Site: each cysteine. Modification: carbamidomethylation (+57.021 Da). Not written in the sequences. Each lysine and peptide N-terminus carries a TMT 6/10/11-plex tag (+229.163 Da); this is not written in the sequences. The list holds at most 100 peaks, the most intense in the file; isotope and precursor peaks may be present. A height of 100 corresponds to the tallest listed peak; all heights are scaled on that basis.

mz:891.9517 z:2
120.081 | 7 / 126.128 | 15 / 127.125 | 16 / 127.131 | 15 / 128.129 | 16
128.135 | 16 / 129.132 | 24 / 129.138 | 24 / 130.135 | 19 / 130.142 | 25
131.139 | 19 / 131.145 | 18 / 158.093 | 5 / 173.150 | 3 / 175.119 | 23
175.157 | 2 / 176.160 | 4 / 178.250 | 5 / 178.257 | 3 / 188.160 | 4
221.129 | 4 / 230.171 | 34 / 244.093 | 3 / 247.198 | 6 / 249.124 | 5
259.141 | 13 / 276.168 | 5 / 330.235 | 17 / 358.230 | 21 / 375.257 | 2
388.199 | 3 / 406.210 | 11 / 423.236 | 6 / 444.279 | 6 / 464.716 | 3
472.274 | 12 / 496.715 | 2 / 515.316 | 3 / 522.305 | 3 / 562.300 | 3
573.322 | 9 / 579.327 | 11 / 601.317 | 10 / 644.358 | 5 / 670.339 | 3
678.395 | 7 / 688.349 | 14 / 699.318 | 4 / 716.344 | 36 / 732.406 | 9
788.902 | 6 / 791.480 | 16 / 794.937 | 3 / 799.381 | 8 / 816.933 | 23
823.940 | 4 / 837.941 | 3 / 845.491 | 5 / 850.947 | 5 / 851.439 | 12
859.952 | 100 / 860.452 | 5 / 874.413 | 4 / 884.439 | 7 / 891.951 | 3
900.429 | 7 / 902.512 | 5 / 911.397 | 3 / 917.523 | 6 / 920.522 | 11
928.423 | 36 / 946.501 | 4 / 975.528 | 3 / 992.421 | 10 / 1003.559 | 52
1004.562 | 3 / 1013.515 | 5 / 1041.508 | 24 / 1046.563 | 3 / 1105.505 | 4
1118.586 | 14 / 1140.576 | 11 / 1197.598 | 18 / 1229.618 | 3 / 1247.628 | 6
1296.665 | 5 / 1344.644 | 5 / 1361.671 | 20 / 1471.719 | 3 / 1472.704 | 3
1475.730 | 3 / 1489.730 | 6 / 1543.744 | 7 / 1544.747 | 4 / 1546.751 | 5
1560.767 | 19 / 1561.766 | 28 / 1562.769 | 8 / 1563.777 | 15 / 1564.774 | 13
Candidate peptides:
  QNEDM(ox)ELVGVFTR (firm, 99%)
Formula: C73[13C]4H124N19[15N]O26S | Monoisotopic mass: 1781.8821 Da | Share of listed intensity explained: 74% | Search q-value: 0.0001 | Protein: Meso-diaminopimelate D-dehydrogenase (Dhaf_0187, B8FZH2) | Position in protein: 24-36
Fragment matches: immonium F 120.08; reporter 126.13; reporter 127.13; reporter 127.13; reporter 128.13; reporter 128.14; reporter 129.13; reporter 129.14; reporter 130.14; reporter 130.14; reporter 131.14; reporter 131.15; y1-NH3 158.09; y1 175.12; tag ion 230.17; y2-NH3 259.14; y2 276.17; a1 330.24; b1 358.23; y3-NH3 406.21; y3 423.24; a2 444.28; b2 472.27; y4 522.31; y5-NH3 562.30; a3 573.32; y5 579.33; b3 601.32; y6 678.40; a4 688.35; b4-NH3 699.32; b4 716.34; y7 791.48; b5-CH4SO 799.38; precursor-CH4SO++ 859.95; precursor-CH4SO++ M+1 860.45; precursor++ 891.95; y8-H2O 902.51; y8 920.52; b6-CH4SO 928.42; b6 992.42; y9-CH4SO 1003.56; y9-CH4SO M+1 1004.56; b7-CH4SO 1041.51; b7 1105.51; y10-CH4SO 1118.59; b8-CH4SO 1140.58; b9-CH4SO 1197.60; y11-CH4SO 1247.63; b10-CH4SO 1296.67; y12-CH4SO 1361.67; b11-H2O 1489.73

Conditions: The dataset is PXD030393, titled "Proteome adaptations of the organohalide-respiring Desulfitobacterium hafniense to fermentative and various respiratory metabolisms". Sample from Desulfitobacterium hafniense DCB-2. Sample conditions: strain: DCB-2; material: cells; extract: OFF-Gel peptide fraction; fraction: 01. Digestion of the proteins employed trypsin. Fragmentation was carried out by HCD, with Orbitrap Fusion Lumos as the instrument.